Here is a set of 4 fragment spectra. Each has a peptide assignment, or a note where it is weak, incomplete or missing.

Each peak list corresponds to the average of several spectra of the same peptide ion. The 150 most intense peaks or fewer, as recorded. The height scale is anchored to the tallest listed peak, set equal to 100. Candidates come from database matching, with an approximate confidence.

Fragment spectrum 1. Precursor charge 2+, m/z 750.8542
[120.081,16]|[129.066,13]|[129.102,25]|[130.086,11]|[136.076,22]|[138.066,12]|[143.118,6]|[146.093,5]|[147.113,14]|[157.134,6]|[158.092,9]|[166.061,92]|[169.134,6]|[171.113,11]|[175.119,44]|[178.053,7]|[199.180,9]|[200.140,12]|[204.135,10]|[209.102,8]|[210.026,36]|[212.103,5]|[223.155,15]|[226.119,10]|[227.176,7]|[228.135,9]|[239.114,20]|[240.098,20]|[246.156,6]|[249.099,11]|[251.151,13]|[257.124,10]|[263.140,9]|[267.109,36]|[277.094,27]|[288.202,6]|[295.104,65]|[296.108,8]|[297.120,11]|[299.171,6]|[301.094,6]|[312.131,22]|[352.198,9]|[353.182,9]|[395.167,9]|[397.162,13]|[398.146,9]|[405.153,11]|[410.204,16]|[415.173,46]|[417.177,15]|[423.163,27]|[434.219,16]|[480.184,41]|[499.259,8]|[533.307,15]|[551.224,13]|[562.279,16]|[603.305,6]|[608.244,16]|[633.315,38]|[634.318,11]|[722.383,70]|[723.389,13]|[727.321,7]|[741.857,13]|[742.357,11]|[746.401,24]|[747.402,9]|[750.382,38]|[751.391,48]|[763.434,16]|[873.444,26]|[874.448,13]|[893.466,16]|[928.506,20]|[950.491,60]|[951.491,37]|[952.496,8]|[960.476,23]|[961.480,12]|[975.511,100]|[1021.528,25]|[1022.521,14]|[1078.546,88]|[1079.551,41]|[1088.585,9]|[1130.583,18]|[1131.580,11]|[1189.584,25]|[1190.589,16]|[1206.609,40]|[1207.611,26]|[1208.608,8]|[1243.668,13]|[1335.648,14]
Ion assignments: y1 at 175.119, y2 at 246.156, y4 at 434.219, y5 at 562.279, y6 at 633.315, y7 at 746.401, y8 at 893.466, y9 at 950.491, y10 at 1021.528, y11 at 1078.546, y12 at 1206.609, y13 at 1335.648, b1 at 166.061, b2 at 295.104, b3 at 423.163, b4 at 480.184, b5 at 551.224, b6 at 608.244, y1-NH3 at 158.092, y12-NH3 at 1189.584, b2-H2O at 277.094, b3-H2O at 405.153, a1 at 138.066, a2 at 267.109, a3 at 395.167, precursor-H2O(2+) at 741.857, GA internal at 129.066, QGA internal at 257.124, immonium F at 120.081, b2 M+1 at 296.108, y6 M+1 at 634.318, precursor-H2O(2+) M+1 at 742.357, y7 M+1 at 747.402, y9 M+1 at 951.491, y9 M+2 at 952.496, y10 M+1 at 1022.521, y11 M+1 at 1079.551, y12-NH3 M+1 at 1190.589, y12 M+1 at 1207.611, y12 M+2 at 1208.608
Candidate peptides:
#1 (fo)-HEQGAGFIAQGMAR, probability 0.99
Chemical formula: C63H97N21O20S

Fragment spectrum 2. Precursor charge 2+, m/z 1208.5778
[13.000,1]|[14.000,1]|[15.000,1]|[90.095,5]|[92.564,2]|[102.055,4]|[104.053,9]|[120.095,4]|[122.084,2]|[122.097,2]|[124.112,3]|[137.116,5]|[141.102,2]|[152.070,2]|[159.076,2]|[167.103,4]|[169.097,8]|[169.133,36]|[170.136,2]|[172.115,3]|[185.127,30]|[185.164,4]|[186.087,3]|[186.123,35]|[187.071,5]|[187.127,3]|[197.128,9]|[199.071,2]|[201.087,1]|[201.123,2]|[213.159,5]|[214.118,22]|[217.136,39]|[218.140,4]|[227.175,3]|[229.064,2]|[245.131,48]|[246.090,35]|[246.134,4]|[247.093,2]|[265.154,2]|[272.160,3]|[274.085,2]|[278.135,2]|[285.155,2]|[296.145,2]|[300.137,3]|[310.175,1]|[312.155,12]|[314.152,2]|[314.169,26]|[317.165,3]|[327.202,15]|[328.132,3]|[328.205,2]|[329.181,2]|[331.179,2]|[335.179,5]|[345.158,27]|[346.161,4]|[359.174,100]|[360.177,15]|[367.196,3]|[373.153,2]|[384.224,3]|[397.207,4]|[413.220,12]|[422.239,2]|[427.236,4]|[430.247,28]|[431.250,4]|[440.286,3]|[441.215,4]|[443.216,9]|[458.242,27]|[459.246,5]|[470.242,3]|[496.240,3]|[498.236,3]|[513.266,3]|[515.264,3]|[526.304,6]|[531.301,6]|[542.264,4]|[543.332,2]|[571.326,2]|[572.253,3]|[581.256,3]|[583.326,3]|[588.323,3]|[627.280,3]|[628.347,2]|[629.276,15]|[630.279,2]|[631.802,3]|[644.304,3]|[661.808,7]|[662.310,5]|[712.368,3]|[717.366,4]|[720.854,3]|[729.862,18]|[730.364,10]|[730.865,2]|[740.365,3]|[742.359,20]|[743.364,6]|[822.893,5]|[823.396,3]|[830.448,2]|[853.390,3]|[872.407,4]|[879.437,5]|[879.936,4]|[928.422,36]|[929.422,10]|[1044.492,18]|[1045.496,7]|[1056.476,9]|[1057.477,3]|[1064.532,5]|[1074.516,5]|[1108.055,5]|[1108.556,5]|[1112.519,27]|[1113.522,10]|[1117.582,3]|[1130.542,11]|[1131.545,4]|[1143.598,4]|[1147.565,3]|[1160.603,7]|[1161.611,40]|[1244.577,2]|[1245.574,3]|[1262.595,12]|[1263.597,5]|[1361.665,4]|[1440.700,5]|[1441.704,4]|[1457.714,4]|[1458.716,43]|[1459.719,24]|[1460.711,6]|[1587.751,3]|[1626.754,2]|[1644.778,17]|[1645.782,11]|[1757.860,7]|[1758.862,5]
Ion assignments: b2 at 245.131, b3 at 359.174, b4 at 458.242, b5 at 571.326, b6 at 628.347, b4-NH3 at 441.215, b7-NH3 at 740.365, b12-H2O(2+) at 712.368, a2 at 217.136, a3 at 331.179, a4 at 430.247, a5 at 543.332, PVD internal at 312.155, NVL internal at 327.202, MNV internal at 345.158, NVLG internal at 384.224, LGEP internal at 397.207, PVDM(cam)K(cam)G internal at 742.359, immonium E at 102.055, immonium M at 104.053, a2 M+1 at 218.140, b2 M+1 at 246.134, NVL internal M+1 at 328.205, MNV internal M+1 at 346.161, b3 M+1 at 360.177, a4 M+1 at 431.250, b4 M+1 at 459.246, PVDM(cam)K(cam)G internal M+1 at 743.364
Candidate peptides:
#1 IMNVLGEPVDM(cam)K(cam)GEIGEEER(cam), probability 0.30
#2 IMNVLGEPVDM(cam)KGE(cam)IGEEER(cam), probability 0.05
#3 IMNVLGEPVDM(cam)KGEIGE(cam)EER(cam), probability 0.05
#4 IMNVLGEPVDM(cam)KGEIGEE(cam)ER(cam), probability 0.05

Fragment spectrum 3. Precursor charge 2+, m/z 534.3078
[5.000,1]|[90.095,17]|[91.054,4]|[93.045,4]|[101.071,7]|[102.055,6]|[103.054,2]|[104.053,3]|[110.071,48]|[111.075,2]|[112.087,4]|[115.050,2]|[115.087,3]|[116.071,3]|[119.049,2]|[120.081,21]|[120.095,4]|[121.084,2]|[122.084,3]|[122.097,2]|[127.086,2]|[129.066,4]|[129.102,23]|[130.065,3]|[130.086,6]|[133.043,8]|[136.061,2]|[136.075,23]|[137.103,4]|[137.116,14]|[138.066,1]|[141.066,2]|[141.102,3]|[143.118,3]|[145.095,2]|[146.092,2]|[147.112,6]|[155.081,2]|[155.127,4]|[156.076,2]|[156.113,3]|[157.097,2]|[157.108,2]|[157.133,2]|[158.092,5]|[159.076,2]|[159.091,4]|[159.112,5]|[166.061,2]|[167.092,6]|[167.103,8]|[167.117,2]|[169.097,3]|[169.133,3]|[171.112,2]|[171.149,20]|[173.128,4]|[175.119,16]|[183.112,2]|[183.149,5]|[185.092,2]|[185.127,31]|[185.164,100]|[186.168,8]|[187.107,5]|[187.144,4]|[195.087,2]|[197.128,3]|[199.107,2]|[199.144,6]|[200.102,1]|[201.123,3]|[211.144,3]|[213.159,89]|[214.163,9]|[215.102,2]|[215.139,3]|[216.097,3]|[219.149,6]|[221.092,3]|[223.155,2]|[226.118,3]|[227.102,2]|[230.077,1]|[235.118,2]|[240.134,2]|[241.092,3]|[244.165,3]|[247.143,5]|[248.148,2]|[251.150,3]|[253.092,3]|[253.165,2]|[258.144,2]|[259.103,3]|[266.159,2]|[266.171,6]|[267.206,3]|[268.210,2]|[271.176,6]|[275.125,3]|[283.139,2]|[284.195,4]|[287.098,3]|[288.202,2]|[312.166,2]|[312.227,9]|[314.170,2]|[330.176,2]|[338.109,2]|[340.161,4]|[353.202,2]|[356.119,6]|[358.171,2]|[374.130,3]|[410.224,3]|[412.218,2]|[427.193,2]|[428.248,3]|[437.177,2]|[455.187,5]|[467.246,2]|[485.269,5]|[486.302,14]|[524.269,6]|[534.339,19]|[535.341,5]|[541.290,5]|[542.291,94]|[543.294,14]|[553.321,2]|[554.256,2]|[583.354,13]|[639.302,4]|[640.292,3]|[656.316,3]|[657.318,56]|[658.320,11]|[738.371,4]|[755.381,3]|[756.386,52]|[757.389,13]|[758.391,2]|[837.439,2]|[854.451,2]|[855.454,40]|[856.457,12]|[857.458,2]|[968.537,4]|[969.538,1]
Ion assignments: y1 at 185.127, y2 at 284.195, y4 at 428.248, y5 at 485.269, y6 at 542.291, y7 at 657.318, y8 at 756.386, y9 at 855.454, y10 at 968.537, b2 at 213.159, b3 at 312.227, y1-H2O at 167.117, y7-H2O at 639.302, y7-NH3 at 640.292, y8-H2O at 738.371, y9-H2O at 837.439, a2 at 185.164, GG internal at 115.050, SV-CO internal at 159.112, SV-H2O internal at 169.097, VV-CO internal at 171.149, SV internal at 187.107, VV internal at 199.144, VD internal at 215.102, DGG internal at 230.077, GGGS internal at 259.103, DGGG internal at 287.098, VVD internal at 314.170, a2 M+1 at 186.168, b2 M+1 at 214.163, y6 M+1 at 543.294, y7 M+1 at 658.320, y8 M+1 at 757.389, y8 M+2 at 758.391, y9 M+1 at 856.457, y9 M+2 at 857.458, y10 M+1 at 969.538
Candidate peptides:
#1 VLVVDGGGSVR(+10), probability 0.99
Chemical formula: C39[13C]6H80N10[15N]4O15

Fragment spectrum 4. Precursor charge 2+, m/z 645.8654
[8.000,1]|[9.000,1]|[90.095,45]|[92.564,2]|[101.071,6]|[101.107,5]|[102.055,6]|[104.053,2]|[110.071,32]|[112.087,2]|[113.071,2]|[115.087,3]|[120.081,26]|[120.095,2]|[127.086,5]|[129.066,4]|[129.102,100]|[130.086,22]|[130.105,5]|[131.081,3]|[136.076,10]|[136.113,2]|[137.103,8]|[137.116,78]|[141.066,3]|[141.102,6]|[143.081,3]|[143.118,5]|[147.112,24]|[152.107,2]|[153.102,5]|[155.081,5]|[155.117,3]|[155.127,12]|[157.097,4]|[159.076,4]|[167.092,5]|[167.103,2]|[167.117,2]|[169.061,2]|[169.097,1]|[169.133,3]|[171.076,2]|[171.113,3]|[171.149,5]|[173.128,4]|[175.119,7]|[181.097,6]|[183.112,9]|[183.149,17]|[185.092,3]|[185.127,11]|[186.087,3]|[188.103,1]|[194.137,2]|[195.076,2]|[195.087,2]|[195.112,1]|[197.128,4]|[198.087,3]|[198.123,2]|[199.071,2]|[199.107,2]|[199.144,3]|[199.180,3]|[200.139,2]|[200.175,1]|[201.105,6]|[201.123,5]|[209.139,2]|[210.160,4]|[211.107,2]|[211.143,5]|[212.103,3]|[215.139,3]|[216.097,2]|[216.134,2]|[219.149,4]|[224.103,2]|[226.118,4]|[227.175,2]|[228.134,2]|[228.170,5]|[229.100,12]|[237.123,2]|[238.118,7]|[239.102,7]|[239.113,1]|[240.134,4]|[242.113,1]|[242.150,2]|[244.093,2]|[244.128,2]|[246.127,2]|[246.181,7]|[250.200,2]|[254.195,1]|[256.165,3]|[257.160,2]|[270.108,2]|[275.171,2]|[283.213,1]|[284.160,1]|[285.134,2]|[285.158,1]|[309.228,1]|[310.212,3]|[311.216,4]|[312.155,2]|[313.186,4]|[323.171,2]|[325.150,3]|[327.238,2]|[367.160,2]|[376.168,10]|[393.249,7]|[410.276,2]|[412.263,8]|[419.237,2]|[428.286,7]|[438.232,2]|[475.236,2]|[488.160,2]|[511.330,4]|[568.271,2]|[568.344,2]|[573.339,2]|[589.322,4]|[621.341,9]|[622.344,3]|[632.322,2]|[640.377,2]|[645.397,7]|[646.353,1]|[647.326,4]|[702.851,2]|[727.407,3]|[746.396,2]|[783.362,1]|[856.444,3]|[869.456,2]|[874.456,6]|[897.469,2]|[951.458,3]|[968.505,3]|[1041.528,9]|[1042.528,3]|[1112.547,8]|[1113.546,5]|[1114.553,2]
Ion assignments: y1 at 155.127, y2 at 254.195, y3 at 311.216, y4 at 412.263, y5 at 511.330, y6 at 640.377, y7 at 727.407, y8 at 856.444, y10 at 1041.528, y11(2+) at 589.322, b2 at 250.200, y1-H2O at 137.116, immonium Q at 101.071, immonium E at 102.055, y10 M+1 at 1042.528
Candidate peptides:
#1 LK(+8)GQESEVTGVK(+8), probability 0.90
Chemical formula: C42[13C]12H95N11[15N]4O20

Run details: Source species: Escherichia coli. For these spectra the fragmentation method was HCD.